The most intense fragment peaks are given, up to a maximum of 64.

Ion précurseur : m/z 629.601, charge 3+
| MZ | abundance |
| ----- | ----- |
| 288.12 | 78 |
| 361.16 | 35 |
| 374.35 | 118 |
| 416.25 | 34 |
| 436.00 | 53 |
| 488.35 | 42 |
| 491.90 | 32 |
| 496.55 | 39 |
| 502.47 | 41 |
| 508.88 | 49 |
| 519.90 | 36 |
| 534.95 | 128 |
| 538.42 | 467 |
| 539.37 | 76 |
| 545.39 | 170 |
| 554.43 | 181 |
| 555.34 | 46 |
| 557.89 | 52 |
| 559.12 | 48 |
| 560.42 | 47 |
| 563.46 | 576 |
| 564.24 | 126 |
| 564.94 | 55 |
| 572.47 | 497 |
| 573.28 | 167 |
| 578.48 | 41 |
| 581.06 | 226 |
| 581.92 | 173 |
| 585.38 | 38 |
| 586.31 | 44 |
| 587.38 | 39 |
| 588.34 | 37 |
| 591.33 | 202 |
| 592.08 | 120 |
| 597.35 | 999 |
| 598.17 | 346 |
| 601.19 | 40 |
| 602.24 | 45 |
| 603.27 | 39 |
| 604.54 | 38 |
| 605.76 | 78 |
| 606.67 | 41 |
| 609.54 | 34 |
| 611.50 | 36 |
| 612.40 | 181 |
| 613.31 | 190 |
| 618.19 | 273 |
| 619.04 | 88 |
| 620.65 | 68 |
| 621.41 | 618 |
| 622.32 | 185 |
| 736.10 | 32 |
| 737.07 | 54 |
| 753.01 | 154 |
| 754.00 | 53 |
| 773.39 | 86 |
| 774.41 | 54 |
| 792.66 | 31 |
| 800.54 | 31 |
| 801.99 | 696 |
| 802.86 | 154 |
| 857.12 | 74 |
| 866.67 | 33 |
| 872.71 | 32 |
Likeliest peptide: NKSNEDQS(ph)MGNWQIR
Est. probability: 0.65
Not ruled out: NKS(ph)NEDQSMGNWQIR, probability 0.35
Localization is not certain.
Matched peaks for the first candidate: 597.35 is parent-H3PO4+++, 591.33 is y9-H2O++, 773.39 is y6, 288.12 is y2, 774.41 is y6 isotope, 508.88 is b9-H3PO4++, 602.24 is y4

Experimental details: The sample was prepared from Mus musculus. Experimental condition: material: hippocampus; time: 9 months of age; extract: TiO2-enriched phosphopeptides. The proteins had been digested by trypsin. Instrument: LTQ Orbitrap Elite; fragmentation: CID. Fragment tolerance: 0.5 m/z.